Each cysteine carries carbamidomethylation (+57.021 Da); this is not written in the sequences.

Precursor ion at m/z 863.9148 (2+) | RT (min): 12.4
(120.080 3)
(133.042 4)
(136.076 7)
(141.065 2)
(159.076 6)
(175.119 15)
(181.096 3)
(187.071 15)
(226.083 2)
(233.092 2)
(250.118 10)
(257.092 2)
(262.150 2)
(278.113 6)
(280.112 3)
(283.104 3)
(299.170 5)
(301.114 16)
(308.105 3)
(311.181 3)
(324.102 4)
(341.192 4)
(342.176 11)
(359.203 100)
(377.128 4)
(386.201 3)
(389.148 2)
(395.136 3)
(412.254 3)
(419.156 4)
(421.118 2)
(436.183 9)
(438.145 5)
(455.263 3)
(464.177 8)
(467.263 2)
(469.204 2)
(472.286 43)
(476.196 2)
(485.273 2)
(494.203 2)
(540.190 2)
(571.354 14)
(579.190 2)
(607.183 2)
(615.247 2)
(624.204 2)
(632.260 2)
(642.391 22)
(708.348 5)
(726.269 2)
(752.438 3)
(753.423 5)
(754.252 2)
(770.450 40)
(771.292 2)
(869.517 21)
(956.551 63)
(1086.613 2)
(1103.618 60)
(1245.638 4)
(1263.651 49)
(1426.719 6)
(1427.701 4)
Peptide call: GENYCFSVQAVIPSR (confident)
PTMs: only the fixed ones
Molecular formula: C75H115N21O24S
Monoisotopic mass: 1725.8145 Da
Bond coverage: 13 of 14
Explained peaks:
(120.080 3) imm(F)
(133.042 4) imm(C(cam))
(136.076 7) imm(Y)
(141.065 2) ?
(159.076 6) a2
(175.119 15) y1
(181.096 3) ?
(187.071 15) b2
(226.083 2) ?
(233.092 2) ?
(250.118 10) int. NY-CO
(257.092 2) ?
(262.150 2) y2
(278.113 6) int. NY
(280.112 3) int. CF-CO
(283.104 3) b3-H2O
(299.170 5) int. VQA
(301.114 16) b3
(308.105 3) int. CF
(311.181 3) ?
(324.102 4) int. YC
(341.192 4) y3-H2O
(342.176 11) y3-NH3
(359.203 100) y3
(377.128 4) int. CFS-H2O
(386.201 3) int. SVQA
(389.148 2) ?
(395.136 3) int. CFS
(412.254 3) int. QAVI
(419.156 4) ?
(421.118 2) ?
(436.183 9) a4
(438.145 5) int. NYC
(455.263 3) y4-NH3
(464.177 8) b4
(467.263 2) ?
(469.204 2) ?
(472.286 43) y4
(476.196 2) ?
(485.273 2) ?
(494.203 2) int. CFSV
(540.190 2) ?
(571.354 14) y5
(579.190 2) ?
(607.183 2) b5-NH3
(615.247 2) ?
(624.204 2) b5
(632.260 2) ?
(642.391 22) y6
(708.348 5) ?
(726.269 2) ?
(752.438 3) y7-H2O
(753.423 5) y7-NH3
(754.252 2) b6-NH3
(770.450 40) y7
(771.292 2) ?
(869.517 21) y8
(956.551 63) y9
(1086.613 2) ?
(1103.618 60) y10
(1245.638 4) y11-H2O
(1263.651 49) y11
(1426.719 6) y12
(1427.701 4) ?

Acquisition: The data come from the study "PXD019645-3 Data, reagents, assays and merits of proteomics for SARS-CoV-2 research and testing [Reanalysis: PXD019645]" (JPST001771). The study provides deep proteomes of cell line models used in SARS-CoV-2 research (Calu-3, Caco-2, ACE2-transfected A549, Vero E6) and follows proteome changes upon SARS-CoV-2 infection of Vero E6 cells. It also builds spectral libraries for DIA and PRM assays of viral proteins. Conditions of this sample: material: cells. The protease here was trypsin. The data come from Orbitrap Fusion Lumos.